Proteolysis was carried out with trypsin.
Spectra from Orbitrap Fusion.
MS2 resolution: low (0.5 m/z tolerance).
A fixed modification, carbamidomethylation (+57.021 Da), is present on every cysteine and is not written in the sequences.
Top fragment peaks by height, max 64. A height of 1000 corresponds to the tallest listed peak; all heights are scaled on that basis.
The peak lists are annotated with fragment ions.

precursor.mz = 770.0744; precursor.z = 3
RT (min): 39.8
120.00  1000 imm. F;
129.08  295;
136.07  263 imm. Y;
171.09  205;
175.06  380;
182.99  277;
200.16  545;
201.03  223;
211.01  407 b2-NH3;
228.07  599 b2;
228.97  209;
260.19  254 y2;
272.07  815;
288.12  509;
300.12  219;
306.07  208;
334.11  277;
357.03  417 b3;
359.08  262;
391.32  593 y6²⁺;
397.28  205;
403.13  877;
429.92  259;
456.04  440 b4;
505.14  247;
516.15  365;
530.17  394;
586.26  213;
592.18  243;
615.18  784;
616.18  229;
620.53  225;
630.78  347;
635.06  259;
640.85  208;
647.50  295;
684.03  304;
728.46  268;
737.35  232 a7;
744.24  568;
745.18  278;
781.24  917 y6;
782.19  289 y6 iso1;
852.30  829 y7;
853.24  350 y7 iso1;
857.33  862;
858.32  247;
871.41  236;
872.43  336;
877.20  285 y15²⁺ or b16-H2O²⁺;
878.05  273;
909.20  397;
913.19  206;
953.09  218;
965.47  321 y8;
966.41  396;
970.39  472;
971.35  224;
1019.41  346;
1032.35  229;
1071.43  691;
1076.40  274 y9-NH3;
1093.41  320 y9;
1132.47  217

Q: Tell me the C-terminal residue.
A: K = lysine.

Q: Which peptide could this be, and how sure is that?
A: {"NLEVVPLFGDMQIAPFNYIK": 0.99}